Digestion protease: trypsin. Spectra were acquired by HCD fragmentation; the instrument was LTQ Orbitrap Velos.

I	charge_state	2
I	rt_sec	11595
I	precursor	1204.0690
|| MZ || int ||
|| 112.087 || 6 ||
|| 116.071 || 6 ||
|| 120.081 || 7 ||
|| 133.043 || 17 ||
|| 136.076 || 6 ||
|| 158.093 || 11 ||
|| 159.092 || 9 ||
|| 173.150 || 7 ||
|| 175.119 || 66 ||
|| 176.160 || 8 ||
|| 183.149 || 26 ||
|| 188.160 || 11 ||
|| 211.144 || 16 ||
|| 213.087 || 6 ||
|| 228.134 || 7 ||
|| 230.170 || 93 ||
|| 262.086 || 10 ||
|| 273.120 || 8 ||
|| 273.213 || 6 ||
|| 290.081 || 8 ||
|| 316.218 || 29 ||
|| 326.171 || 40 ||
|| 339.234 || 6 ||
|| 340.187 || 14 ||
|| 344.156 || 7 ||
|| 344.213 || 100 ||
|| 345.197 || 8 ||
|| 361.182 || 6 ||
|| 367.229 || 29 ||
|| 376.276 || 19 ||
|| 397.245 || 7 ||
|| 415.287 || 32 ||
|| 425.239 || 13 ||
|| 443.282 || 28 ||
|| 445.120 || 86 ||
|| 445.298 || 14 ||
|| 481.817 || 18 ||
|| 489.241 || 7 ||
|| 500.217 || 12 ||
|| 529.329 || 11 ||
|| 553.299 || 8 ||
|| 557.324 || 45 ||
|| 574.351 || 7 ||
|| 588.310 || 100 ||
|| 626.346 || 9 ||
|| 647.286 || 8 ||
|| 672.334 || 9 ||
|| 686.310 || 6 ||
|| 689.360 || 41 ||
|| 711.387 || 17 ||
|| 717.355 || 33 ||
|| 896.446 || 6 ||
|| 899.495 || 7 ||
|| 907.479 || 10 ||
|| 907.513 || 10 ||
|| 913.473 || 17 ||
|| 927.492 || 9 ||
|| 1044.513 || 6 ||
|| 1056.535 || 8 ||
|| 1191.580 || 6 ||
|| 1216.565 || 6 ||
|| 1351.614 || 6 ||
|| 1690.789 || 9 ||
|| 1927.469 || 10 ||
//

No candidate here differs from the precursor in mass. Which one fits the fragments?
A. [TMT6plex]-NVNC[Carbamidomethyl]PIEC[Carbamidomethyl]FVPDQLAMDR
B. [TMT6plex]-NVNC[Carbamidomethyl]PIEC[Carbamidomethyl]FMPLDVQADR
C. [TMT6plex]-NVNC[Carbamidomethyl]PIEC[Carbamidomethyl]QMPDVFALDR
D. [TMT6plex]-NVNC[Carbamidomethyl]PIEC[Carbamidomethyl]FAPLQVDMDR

Answer: B
Series b and y, matched ions: 12 for A, 16 for B, 11 for C and 12 for D.

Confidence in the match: 0.99
Peak identities: 175.12 [y(1)], 361.18 [y(3)], 489.24 [y(4)], 588.31 [y(5)], 913.47 [y(8)], 1044.51 [y(9)], 1191.58 [y(10)], 1351.61 [y(11)], 1690.79 [y(14)], 344.21 [b(1)], 443.28 [b(2)], 557.32 [b(3)], 717.36 [b(4)], 927.49 [b(6)], 1056.54 [b(7)], 1216.57 [b(8)], 158.09 [y(1)-NH3], 273.12 [y(2)-NH3], 344.16 [y(3)-NH3], 686.31 [y(6)-NH3], 896.45 [y(8)-NH3], 316.22 [a(1)], 415.29 [a(2)], 529.33 [a(3)], 689.36 [a(4)], 899.50 [a(6)], 183.15 [internal PI-CO], 211.14 [internal PI], 228.13 [internal VQ], 262.09 [internal EC[Carbamidomethyl]-CO], 290.08 [internal EC[Carbamidomethyl]], 326.17 [internal PLD], 340.19 [internal PIE], 425.24 [internal PLDV], 500.22 [internal C[Carbamidomethyl]PIE], 553.30 [internal PLDVQ], 647.29 [internal PIEC[Carbamidomethyl]F], 112.09 [imm. R-NH3], 120.08 [imm. F], 133.04 [imm. C(cam)], 230.17 [cleaved tag]